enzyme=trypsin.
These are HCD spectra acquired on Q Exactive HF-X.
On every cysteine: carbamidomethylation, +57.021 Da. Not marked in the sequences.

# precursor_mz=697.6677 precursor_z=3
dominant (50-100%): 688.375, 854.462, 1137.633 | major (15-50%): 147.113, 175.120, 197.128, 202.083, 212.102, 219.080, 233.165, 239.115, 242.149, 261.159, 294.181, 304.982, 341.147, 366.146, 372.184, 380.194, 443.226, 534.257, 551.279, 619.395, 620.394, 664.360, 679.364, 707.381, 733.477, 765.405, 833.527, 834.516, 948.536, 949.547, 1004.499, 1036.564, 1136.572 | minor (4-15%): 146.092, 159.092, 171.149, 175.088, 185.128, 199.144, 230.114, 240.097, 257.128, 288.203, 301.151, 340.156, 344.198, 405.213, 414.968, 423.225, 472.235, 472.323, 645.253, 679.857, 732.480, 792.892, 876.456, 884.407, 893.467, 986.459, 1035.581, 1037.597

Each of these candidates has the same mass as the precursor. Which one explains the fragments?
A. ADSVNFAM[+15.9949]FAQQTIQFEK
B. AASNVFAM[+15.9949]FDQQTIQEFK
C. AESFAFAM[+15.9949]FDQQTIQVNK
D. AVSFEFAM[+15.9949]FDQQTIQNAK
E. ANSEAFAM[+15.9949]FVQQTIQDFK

B, AASNVFAM[+15.9949]FDQQTIQEFK.

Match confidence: 99%
Fragment annotation: 147.113 (y1), 294.181 (y2), 423.225 (y3), 551.279 (y4), 664.360 (y5), 765.405 (y6), 893.467 (y7), 1136.572 (y9), 230.114 (b3), 443.226 (b5), 405.213 (y3-H2O), 534.257 (y4-NH3), 876.456 (y7-NH3), 1004.499 (y8-NH3), 212.102 (b3-H2O), 301.151 (internal SNV), 366.146 (internal FAM[+15.9949])